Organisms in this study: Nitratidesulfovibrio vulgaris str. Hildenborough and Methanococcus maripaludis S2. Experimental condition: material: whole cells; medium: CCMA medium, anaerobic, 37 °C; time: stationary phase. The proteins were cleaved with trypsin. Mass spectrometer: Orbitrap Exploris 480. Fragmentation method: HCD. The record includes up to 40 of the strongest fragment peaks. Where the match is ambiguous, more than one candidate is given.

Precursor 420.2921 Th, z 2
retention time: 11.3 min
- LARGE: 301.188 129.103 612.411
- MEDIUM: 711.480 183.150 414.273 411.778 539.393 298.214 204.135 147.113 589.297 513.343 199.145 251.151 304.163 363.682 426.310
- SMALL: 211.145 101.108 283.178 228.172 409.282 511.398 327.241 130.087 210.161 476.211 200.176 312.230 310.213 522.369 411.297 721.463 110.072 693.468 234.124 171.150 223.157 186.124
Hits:
* KVVVIPGK	0.99
PTMs: none | Formula: C40H74N10O9 | Error: +6.7 ppm | Matched intensity: 88% | Source protein: Leucine--tRNA ligase (leuS, Q72CT7) | Location: 815-822 | Organism: Nitratidesulfovibrio vulgaris | Measured neutral mass: 838.570 Da | Residues the ladder does not order: none
Ion assignments: a1 (101.11), y1-H2O (129.10), y1-NH3 (130.09), y1 (147.11), int. VV-CO (171.15), y2-H2O (186.12), int. VV (199.15), a2 (200.18), y2 (204.14), b2-H2O (210.16), b2-NH3 (211.15), b2 (228.17), y3-H2O (283.18), int. VVV (298.21), y3 (301.19), b3-NH3 (310.21), int. VVI (312.23), b3 (327.24), b4-NH3 (409.28), int. VVVI (411.30), precursor-NH3++ (411.78), y4 (414.27), b4 (426.31), a5 (511.40), y5 (513.34), b5-NH3 (522.37), b5 (539.39), y6 (612.41), b7 (693.47), y7 (711.48)